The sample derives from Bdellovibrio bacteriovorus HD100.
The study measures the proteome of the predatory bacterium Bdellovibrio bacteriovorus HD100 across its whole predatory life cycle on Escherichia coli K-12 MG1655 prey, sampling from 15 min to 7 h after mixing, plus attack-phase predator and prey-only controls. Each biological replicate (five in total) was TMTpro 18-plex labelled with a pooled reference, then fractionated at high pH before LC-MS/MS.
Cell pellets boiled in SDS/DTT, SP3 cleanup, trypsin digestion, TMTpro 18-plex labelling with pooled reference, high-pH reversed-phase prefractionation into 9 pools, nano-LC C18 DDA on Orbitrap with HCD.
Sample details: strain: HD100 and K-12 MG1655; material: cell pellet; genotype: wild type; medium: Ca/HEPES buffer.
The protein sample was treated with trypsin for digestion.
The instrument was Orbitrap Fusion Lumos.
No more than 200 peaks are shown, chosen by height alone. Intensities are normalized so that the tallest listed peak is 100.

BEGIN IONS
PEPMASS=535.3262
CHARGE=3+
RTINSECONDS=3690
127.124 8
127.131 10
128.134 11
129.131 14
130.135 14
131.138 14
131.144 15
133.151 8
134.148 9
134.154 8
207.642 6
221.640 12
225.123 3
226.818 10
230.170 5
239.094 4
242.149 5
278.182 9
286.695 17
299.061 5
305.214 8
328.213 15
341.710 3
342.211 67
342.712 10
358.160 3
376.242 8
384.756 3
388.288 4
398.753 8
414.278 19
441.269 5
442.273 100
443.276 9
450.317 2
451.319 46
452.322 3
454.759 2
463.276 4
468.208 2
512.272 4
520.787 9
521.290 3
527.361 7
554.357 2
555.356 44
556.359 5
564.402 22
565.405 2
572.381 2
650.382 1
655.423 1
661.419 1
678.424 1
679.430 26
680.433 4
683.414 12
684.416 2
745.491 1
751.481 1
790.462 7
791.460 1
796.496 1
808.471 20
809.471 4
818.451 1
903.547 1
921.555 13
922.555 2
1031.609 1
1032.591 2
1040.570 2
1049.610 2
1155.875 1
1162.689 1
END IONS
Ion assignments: y(1) +K(tmtpro) (451.319), y(2) +L (564.402), y(3) +D (679.430), y(4) +E (808.471), y(5) +L (921.555), y(6) +Q (1049.610), y(7) +I (1162.689), b(1) +(tmtpro)-H (442.273), b(1)(2+) (221.640), b(2) +I (555.356), b(2)(2+) (278.182), b(3) +Q (683.414), b(3)(2+) (342.211), b(4) +L (796.496), b(4)(2+) (398.753), b(5)(2+) +E (463.276), b(6) +D (1040.570), b(6)(2+) (520.787), y(3)-H2O (661.419), y(4)-H2O (790.462), y(5)-H2O (903.547), y(6)-H2O (1031.609), y(6)-NH3 (1032.591), b(5)-NH3(2+) (454.759), b(6)-NH3(2+) (512.272), a(1) (414.278), a(2) (527.361), a(3) (655.423), int IQ (242.149), int LED (358.160), cleaved tag (305.214), reporter ion (127.124), reporter ion (127.131), reporter ion (128.134), reporter ion (129.131), reporter ion (130.135), reporter ion (131.138), reporter ion (131.144), reporter ion (133.151), reporter ion (134.148), reporter ion (134.154), b(3)(2+) isotope (342.712), b(1) isotope (443.276), y(1) isotope (452.322), b(6)(2+) isotope (521.290), b(2) isotope (556.359), y(2) isotope (565.405), y(3) isotope (680.433), b(3) isotope (684.416), y(4)-H2O isotope (791.460), y(4) isotope (809.471), y(5) isotope (922.555)
Match: (tmtpro)-HIQLEDLK(tmtpro) (99%)
Modifications: a TMTpro tag on the N-terminus and a TMTpro tag on K8 | Monoisotopic mass: 1602.9590 Da | Share of listed intensity explained: 86% | Bond coverage: 7 of 7 | Source protein: Pyridoxine 5'-phosphate synthase (pdxJ, Q3V7R4) | Residues: 55-62 | Organism: Bdellovibrio bacteriovorus | Observed mass: 1602.957 Da | Residues the ladder does not order: none